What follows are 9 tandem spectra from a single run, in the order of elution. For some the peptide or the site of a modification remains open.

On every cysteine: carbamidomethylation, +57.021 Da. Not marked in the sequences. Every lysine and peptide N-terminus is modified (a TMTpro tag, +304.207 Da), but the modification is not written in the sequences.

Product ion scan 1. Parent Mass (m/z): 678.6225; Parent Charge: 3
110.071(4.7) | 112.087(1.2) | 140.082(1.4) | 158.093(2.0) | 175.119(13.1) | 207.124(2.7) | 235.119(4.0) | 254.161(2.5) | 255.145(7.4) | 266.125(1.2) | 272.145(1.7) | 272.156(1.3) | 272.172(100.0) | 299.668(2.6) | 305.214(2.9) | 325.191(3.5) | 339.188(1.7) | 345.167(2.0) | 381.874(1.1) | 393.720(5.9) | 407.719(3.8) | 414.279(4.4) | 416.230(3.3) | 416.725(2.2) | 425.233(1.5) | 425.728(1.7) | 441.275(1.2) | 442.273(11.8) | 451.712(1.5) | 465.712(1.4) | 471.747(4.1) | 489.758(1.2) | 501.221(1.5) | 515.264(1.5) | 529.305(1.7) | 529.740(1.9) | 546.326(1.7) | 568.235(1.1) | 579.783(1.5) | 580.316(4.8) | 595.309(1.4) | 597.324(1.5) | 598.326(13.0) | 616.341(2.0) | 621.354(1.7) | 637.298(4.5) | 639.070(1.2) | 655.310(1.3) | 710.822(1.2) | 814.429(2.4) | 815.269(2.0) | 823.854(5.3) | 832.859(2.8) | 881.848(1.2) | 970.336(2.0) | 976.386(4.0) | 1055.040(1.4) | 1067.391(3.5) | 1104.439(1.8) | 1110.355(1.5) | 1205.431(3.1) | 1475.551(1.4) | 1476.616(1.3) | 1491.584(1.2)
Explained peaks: 175.12 y1; 272.17 y2; 976.39 y8; 1104.44 y9; 442.27 b1; 529.31 b2; 465.71 b5++; 529.74 b6++; 881.85 b12++; 158.09 y1-NH3; 254.16 y2-H2O; 255.15 y2-NH3; 598.33 b3-H3PO4; 299.67 b3-H3PO4++; 416.73 b5-H3PO4++; 710.82 b10-H3PO4++; 832.86 b12-H3PO4++; 414.28 a1; 207.12 int. PH-CO; 235.12 int. PH; 266.13 int. HQ; 110.07 imm(H); 112.09 imm(R-NH3); 305.21 cleaved tag
Match: HSS(ph)PHQSEDEEDPR [high, 98%]
Elemental formula: C73[13C]7H122N23[15N]2O35P | Order taken from the database: S3-H5, S7-D12

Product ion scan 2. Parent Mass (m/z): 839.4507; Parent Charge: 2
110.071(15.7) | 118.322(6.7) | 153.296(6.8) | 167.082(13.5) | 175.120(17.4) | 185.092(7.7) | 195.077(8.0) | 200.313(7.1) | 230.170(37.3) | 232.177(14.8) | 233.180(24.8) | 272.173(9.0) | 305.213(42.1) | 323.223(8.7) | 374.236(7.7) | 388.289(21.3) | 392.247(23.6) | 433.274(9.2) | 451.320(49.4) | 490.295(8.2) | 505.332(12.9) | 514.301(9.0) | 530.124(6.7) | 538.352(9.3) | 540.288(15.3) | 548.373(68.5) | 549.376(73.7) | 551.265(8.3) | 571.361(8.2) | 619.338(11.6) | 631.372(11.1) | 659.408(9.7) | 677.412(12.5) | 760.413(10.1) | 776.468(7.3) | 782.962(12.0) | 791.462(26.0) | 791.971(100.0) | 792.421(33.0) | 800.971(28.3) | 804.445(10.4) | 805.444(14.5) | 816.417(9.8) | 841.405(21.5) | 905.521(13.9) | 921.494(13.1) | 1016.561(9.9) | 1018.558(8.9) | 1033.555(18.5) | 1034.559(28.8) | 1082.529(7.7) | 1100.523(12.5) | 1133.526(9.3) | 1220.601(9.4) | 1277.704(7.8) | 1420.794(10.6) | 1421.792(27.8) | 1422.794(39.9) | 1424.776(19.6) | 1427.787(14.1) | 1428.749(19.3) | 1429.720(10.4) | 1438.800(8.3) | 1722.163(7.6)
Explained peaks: 451.32 y1; 548.37 y2; 677.41 y3; 905.52 y5; 392.25 b1; 505.33 b2; 659.41 y3-H2O; 804.45 b5-H3PO4; 305.21 cleaved tag
Match: SLS(ph)TEVEPK [low, 55%]; alternatively SLST(ph)EVEPK [low, 45%]

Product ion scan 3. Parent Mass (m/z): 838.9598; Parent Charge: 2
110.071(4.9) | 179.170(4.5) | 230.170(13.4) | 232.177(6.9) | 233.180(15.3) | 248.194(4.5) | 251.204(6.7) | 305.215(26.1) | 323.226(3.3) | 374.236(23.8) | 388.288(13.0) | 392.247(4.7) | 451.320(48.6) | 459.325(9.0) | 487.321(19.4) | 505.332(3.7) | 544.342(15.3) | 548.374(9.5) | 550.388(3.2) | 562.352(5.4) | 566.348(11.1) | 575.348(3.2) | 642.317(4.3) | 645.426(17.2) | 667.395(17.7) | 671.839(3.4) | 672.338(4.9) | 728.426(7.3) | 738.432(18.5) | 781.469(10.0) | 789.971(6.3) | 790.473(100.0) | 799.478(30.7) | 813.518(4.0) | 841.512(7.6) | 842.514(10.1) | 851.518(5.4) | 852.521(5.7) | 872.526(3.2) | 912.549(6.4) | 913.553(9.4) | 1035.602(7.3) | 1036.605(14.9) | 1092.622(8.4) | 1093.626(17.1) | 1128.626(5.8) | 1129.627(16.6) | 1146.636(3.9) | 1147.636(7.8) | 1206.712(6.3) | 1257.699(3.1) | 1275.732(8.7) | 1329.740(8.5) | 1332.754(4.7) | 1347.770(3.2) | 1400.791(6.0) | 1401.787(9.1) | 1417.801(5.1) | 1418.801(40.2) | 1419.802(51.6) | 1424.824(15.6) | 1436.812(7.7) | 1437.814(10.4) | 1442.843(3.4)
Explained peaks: 451.32 y1; 566.35 y2; 667.40 y3; 738.43 y4; 851.52 y5; 1035.60 y7; 1092.62 y8; 642.32 b3; 487.32 b2-H3PO4; 544.34 b3-H3PO4; 728.43 b5-H3PO4; 841.51 b6-H3PO4; 912.55 b7-H3PO4; 1128.63 b9-H3PO4; 789.97 prec-H3PO4++; 305.22 cleaved tag; 852.52 y5 isotope
Match: S(ph)LGPSLATDK [high, 99%]
Elemental formula: C58[13C]14H124N13[15N]4O25P | Order taken from the database: S1-L2, P4-S5

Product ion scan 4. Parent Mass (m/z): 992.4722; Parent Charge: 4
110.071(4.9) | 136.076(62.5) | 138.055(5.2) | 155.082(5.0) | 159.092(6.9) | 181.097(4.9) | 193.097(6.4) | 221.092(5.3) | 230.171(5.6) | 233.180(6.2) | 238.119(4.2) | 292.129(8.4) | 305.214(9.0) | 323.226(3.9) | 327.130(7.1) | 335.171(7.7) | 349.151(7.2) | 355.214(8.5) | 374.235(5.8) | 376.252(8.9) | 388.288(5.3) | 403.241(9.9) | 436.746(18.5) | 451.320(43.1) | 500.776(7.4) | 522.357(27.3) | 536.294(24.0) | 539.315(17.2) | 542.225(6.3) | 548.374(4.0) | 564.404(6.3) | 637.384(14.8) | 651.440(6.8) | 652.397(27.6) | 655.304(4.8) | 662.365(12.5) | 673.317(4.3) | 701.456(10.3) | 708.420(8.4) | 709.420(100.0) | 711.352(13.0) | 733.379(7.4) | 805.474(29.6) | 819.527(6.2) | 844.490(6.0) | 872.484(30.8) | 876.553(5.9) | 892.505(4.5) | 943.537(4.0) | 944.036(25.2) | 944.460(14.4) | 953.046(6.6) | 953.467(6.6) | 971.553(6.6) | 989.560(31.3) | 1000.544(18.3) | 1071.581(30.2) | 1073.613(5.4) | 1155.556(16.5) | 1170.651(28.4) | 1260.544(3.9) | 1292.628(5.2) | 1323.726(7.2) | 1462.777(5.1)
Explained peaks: 451.32 y1; 522.36 y2; 637.38 y3; 708.42 y4; 805.47 y5; 403.24 y5++; 892.51 y6; 989.56 y7; 711.35 y11++; 376.25 b1; 539.32 b2; 652.40 b3; 709.42 b4; 872.48 b5; 1000.54 b6; 1071.58 b7; 1170.65 b8; 971.55 y7-H2O; 1323.73 y11-H3PO4; 662.37 y11-H3PO4++; 844.49 a5; 155.08 int. PG; 193.10 int. GY-CO; 221.09 int. GY; 292.13 int. YQ; 349.15 int. GYQ; 136.08 imm(Y); 305.21 cleaved tag
Match: AYLGYQAVPSGSSGSLSTSSSSS(ph)PPGT(ph)PSPADAK [very low, 25%]; alternatively AYLGYQAVPS(ph)GSSGSLSTSSSSSPPGT(ph)PSPADAK [very low, 5%]; alternatively AYLGYQAVPSGS(ph)SGSLSTSSSSSPPGT(ph)PSPADAK [very low, 5%]; alternatively AYLGYQAVPSGSS(ph)GSLSTSSSSSPPGT(ph)PSPADAK [very low, 5%]

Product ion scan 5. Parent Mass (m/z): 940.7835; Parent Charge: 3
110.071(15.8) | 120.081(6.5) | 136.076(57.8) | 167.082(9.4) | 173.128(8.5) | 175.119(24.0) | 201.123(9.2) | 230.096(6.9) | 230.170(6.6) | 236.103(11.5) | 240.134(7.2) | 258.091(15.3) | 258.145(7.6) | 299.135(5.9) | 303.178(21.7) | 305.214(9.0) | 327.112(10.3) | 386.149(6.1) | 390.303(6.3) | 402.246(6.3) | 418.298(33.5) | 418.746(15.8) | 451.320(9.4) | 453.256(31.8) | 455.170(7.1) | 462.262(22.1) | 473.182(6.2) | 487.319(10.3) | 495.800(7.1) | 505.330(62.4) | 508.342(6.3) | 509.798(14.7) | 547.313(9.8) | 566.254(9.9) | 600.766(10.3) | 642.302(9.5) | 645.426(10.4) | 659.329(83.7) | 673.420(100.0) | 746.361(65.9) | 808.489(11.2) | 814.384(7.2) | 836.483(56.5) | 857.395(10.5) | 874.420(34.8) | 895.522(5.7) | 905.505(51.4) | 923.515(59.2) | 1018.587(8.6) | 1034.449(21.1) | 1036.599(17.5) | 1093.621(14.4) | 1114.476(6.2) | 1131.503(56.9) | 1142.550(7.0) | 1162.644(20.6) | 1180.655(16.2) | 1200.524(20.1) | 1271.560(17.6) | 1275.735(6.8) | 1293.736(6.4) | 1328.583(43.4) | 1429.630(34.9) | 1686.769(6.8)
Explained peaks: 175.12 y1; 303.18 y2; 402.25 y3; 659.33 y5; 746.36 y6; 874.42 y7; 1034.45 y8; 1131.50 y9; 566.25 y9++; 418.30 b1; 505.33 b2; 673.42 b4; 836.48 b5; 923.52 b6; 1036.60 b7; 1093.62 b8; 1180.66 b9; 1293.74 b10; 642.30 y5-NH3; 857.40 y7-NH3; 1114.48 y9-NH3; 1200.52 y10-H3PO4; 600.77 y10-H3PO4++; 1271.56 y11-H3PO4; 1328.58 y12-H3PO4; 1429.63 y13-H3PO4; 1686.77 y16-H3PO4; 487.32 b2-H2O; 905.51 b6-H2O; 1018.59 b7-H2O; 1162.64 b9-H2O; 1275.74 b10-H2O; 390.30 a1; 645.43 a4; 808.49 a5; 895.52 a6; 173.13 int. SL-CO; 201.12 int. SL; 230.10 int. PC-CO; 240.13 int. SLG-H2O; 258.09 int. PC; 258.15 int. SLG; 386.15 int. PCQ; 473.18 int. PCQS; 136.08 imm(Y); 305.21 cleaved tag
Match: LSPAYSLGSLTGAS(ph)PCQSPCVQR [high, 99%]
Elemental formula: C110[13C]7H192N31[15N]2O41PS2 | Order taken from the database: P3-A4, T11-S14, P19-C20

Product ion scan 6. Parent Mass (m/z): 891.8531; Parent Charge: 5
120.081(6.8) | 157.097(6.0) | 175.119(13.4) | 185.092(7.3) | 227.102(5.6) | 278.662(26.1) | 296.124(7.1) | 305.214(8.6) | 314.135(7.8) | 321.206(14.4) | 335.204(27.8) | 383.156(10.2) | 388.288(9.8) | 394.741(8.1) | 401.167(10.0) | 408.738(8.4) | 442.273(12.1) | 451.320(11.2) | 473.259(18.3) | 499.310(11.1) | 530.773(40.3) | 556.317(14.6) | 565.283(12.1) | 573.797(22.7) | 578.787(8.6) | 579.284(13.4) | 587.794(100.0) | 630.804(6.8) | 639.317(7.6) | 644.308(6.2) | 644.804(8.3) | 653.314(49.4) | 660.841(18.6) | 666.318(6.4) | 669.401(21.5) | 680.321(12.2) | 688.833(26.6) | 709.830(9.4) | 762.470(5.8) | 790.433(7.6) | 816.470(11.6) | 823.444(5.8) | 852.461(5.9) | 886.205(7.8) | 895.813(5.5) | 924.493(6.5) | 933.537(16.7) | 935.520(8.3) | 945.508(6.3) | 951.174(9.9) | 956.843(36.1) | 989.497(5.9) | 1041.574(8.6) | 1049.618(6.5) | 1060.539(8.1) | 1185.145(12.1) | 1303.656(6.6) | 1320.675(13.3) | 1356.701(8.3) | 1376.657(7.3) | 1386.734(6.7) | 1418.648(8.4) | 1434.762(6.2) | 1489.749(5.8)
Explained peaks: 175.12 y1; 499.31 y4; 1418.65 y13; 709.83 y13++; 989.50 y25+++; 442.27 b1; 556.32 b2; 278.66 b2++; 669.40 b3; 335.20 b3++; 816.47 b4; 408.74 b4++; 945.51 b5; 473.26 b5++; 1060.54 b6; 530.77 b6++; 587.79 b7++; 653.31 b8++; 1376.66 b9; 688.83 b9++; 1489.75 b10; 1320.68 y13-H3PO4; 660.84 y13-H3PO4++; 933.54 y15-H3PO4++; 1041.57 y17-H3PO4++; 1185.15 y20-H3PO4++; 1434.76 y25-H3PO4++; 578.79 b7-H2O++; 579.28 b7-NH3++; 644.31 b8-H2O++; 644.80 b8-NH3++; 680.32 b9-NH3++; 157.10 int. PS-CO; 185.09 int. PS; 296.12 int. PSE-H2O; 314.14 int. PSE; 401.17 int. PSES; 762.47 int. TDLK; 120.08 imm(F); 305.21 cleaved tag
Match: HNLFEDNMALPSESVSSLTDLKPPTGSNQAS(ph)PARR [medium, 75%]; alternatively HNLFEDNMALPSESVSSLTDLKPPTGS(ph)NQASPARR [very low, 15%]; alternatively HNLFEDNMALPSESVSSLTDLKPPT(ph)GSNQASPARR [very low, 5%]

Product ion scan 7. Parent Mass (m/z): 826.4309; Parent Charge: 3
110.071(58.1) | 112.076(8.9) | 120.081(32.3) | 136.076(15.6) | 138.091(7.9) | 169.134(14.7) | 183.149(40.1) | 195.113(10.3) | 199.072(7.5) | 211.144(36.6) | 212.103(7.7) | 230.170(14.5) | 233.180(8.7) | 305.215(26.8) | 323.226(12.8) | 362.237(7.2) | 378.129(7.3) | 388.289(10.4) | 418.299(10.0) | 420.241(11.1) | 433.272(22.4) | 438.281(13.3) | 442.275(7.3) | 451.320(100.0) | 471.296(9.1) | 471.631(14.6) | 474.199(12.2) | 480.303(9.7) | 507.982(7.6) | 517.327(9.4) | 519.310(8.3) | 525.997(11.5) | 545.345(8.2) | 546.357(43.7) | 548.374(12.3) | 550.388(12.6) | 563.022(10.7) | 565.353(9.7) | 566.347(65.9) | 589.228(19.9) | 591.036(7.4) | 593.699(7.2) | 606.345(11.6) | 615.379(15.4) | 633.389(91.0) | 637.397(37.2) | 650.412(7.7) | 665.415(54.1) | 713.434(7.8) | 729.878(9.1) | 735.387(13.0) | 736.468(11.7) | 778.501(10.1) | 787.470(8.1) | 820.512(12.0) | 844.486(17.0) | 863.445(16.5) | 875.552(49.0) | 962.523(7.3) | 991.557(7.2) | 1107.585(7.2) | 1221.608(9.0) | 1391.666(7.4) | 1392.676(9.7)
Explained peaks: 451.32 y1; 566.35 y2; 665.42 y3; 778.50 y4; 875.55 y5; 438.28 y5++; 545.35 y7++; 362.24 b1; 433.27 b2; 546.36 b3; 633.39 b4; 787.47 b6; 844.49 b7; 991.56 b8; 1221.61 b10; 615.38 b4-H2O; 1391.67 b12-H3PO4; 183.15 int. LP-CO; 211.14 int. LP; 212.10 int. PGG; 378.13 int. FDD; 474.20 int. PGGFD; 589.23 int. PGGFDD; 120.08 imm(F); 305.22 cleaved tag; 1392.68 b12-H3PO4 isotope
Match: GALSPGGFDDS(ph)TLPLVDK [medium, 75%]; alternatively GALSPGGFDDST(ph)LPLVDK [very low, 20%]

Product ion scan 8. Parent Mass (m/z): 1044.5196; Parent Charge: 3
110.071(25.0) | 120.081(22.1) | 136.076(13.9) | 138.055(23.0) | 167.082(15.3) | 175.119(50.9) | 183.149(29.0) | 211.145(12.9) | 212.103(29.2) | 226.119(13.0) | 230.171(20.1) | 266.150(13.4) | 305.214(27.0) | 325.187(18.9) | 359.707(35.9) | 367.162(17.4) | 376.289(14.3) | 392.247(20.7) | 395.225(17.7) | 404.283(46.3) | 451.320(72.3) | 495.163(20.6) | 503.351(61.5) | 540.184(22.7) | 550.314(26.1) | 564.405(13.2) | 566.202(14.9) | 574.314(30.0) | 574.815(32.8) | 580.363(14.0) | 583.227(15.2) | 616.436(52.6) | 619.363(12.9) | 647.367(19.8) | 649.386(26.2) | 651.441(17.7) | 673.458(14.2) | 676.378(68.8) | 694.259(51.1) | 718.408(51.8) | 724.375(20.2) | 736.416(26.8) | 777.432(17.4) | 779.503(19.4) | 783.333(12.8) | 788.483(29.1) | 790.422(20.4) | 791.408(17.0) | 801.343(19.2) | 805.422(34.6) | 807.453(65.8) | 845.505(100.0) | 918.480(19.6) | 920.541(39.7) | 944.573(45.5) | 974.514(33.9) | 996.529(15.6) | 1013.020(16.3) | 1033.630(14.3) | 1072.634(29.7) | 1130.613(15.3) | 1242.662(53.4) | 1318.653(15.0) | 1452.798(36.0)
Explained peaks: 451.32 y1; 564.41 y2; 651.44 y3; 779.50 y4; 647.37 b3; 718.41 b4; 974.51 b6; 1452.80 y10-NH3; 392.25 a1; 619.36 a3; 120.08 imm(F); 136.08 imm(Y); 305.21 cleaved tag
Match: DNLAQQS(ph)FNMEQANYTIQSLK [low, 50%]; alternatively DNLAQQSFNMEQANYT(ph)IQSLK [very low, 25%]; alternatively DNLAQQSFNMEQANY(ph)TIQSLK [very low, 10%]

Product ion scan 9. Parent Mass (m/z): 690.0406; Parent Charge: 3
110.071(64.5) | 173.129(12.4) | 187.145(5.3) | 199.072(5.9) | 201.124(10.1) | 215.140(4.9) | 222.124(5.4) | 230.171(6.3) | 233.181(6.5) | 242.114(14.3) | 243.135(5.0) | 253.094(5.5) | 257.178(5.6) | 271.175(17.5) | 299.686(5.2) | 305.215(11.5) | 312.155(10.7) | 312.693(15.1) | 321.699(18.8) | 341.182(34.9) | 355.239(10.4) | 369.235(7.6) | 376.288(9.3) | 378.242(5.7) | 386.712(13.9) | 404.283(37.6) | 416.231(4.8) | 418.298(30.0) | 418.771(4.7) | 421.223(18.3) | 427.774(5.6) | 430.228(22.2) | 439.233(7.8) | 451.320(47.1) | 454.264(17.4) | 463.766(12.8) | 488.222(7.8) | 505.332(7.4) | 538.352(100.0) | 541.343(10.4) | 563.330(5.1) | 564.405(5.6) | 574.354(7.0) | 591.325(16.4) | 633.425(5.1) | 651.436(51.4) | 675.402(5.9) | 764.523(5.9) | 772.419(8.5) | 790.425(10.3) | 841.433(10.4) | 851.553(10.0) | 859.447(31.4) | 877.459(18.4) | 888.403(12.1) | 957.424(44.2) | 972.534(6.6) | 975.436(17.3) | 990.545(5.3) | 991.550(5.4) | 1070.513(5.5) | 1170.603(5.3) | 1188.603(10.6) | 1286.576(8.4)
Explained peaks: 451.32 y1; 538.35 y2; 651.44 y3; 764.52 y4; 851.55 y5; 418.30 b1; 505.33 b2; 888.40 b5; 975.44 b6; 633.43 y3-H2O; 574.35 b3-H3PO4; 675.40 b4-H3PO4; 790.43 b5-H3PO4; 877.46 b6-H3PO4; 957.42 b6-H2O; 990.55 b7-H3PO4; 1070.51 b7-H2O; 1286.58 b9-H2O; 173.13 int. SL-CO; 201.12 int. SL; 215.14 int. LE-CO; 243.14 int. LE; 305.22 cleaved tag; 991.55 b7-H3PO4 isotope
Match: LSS(ph)TDSLESLLSK [medium, 80%]; alternatively LSST(ph)DSLESLLSK [very low, 15%]

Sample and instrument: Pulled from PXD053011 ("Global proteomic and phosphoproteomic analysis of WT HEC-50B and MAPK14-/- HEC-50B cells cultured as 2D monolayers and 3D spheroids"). The sample was sourced from Homo sapiens. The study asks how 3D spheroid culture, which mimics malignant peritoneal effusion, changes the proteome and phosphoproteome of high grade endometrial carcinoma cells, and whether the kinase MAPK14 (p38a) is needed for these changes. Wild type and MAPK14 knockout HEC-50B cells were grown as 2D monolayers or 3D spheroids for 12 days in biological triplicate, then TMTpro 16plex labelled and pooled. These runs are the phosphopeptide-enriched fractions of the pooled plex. Sample details: strain: HEC-50B; material: cells; time: 12 days culture; extract: phosphopeptides (Fe-NTA enrichment); mixed conditions: wild type and MAPK14 knockout, 2D monolayer and 3D spheroid; fraction: 4. Digestion of the proteins employed trypsin. Fragmentation: HCD; instrument: Orbitrap Exploris 480.